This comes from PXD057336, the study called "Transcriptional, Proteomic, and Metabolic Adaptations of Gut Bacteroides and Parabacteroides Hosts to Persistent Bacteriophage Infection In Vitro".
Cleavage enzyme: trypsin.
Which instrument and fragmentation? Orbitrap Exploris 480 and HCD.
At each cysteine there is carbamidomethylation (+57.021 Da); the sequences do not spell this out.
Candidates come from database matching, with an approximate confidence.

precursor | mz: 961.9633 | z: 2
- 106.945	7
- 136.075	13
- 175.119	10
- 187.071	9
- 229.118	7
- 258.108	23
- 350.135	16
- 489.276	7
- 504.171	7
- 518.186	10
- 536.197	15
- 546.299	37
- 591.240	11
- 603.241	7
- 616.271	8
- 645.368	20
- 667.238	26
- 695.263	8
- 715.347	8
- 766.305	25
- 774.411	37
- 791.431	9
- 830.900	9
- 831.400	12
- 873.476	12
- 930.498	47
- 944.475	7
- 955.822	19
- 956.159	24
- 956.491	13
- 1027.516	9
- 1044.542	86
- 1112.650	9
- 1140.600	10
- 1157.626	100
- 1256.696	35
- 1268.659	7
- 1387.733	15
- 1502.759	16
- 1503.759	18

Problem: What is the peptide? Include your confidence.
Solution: ADAYDMVINGVEVGGGSIR (confidence 99%)

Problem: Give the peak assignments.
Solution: 175.119: y1; 489.276: y5; 546.299: y6; 645.368: y7; 774.411: y8; 873.476: y9; 930.498: y10; 1044.542: y11; 1157.626: y12; 1256.696: y13; 1387.733: y14; 1502.759: y15; 187.071: b2; 258.108: b3; 536.197: b5; 667.238: b6; 766.305: b7; 1027.516: y11-NH3; 1140.600: y12-NH3; 518.186: b5-H2O; 229.118: internal-VE; 350.135: internal-DAY; 136.075: Y immonium; 1503.759: y15+i

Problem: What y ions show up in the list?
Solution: y1, y5, y6, y7, y8, y9, y10, y11, y12, y13, y14 and y15.

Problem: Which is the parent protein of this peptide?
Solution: Aspartate--tRNA ligase (aspS, A0A6N2XLR9, Bacteroides intestinalis), residues 469 to 487; it is shared, with other genes numbering 1.

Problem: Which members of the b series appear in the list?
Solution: b2, b3, b5, b6 and b7.